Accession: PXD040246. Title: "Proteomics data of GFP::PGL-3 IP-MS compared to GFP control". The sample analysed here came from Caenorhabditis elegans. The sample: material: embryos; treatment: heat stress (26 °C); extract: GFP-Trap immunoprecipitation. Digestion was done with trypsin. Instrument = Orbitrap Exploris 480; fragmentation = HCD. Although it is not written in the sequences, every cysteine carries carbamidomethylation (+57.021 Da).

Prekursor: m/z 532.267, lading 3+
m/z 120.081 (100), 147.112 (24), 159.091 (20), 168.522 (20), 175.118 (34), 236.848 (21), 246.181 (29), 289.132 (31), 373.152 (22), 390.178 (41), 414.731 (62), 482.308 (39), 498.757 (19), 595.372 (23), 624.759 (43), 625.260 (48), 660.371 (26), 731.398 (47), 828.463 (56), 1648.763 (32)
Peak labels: imm. F (120.081) | y1 (147.112) | imm. W (159.091) | y2 (246.181) | b3-NH3 (373.152) | b3 (390.178) | y7²⁺ (414.731) | y5 (660.371) | y6 (731.398) | y7 (828.463)
Proposed peptide: FNQFETPADLWVK
Estimated probability: 99%
Formula: C76H107N17O21; Explained intensity: 58%; Protein: Uncharacterized helicase C28H8.3 (C28H8.3, Q09475); Species: Caenorhabditis elegans; Observed mass: 1593.779 Da